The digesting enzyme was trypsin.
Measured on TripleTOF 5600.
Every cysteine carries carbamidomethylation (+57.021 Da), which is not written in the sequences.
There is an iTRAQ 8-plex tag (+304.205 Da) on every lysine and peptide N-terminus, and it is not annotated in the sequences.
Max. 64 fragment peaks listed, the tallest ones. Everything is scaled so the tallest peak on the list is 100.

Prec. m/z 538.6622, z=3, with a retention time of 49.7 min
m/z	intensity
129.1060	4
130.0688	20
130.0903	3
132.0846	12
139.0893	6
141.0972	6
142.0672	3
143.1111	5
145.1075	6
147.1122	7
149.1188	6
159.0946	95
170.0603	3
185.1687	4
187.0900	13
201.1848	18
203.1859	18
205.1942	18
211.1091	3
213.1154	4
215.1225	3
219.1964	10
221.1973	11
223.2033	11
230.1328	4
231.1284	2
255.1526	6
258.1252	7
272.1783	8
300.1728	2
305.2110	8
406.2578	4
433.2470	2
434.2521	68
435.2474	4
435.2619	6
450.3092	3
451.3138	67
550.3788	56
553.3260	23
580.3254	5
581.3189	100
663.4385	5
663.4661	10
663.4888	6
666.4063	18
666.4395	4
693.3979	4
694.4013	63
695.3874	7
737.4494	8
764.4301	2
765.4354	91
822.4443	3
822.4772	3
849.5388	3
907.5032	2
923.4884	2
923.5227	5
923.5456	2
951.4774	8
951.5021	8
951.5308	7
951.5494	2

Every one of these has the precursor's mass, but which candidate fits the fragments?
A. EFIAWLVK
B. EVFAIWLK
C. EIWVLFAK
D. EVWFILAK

EFIAWLVK, labeled A. Looking at matched b and y ions, we get 8 for A, 2 for B, 2 for C and 2 for D.

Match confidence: 99%
Ion assignments: 305.2110 [tag ion], 406.2578 [a1], 434.2521 [b1], 451.3138 [y1], 550.3788 [y2], 553.3260 [a2], 581.3189 [b2], 663.4661 [y3], 666.4063 [a3], 694.4013 [b3], 765.4354 [b4], 849.5388 [y4], 923.5227 [a5], 951.5021 [b5]